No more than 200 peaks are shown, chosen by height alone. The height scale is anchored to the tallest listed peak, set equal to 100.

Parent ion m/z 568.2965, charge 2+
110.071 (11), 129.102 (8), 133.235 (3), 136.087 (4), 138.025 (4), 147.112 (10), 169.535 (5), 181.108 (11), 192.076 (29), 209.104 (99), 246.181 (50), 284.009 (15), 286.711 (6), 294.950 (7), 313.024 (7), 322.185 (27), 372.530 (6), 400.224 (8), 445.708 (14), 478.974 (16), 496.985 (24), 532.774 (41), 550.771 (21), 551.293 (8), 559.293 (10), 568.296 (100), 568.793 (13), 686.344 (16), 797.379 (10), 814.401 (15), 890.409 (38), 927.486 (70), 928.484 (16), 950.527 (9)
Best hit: AHLQTHSDVK
Assignment confidence: 0.99
Modified residues: none
Theoretical neutral mass: 1134.5782 Da
Share of listed intensity explained: 78%
Cleavages seen: 7 of 9
Order not shown by the fragments: H6-D8
Peaks accounted for:
147.112,y1
246.181,y2
686.344,y6
814.401,y7
927.486,y8
532.774,y9^2
209.104,b2
322.185,b3
551.293,b5
890.409,b8
445.708,b8^2
129.102,y1-18
797.379,y7-17
181.108,a2
559.293,prec-18^2
568.296,prec^2
110.071,imm. H
568.793,prec^2+i
928.484,y8+i

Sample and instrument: Source species: Homo sapiens. Peptides were produced with trypsin as the protease. Fragmentation: HCD.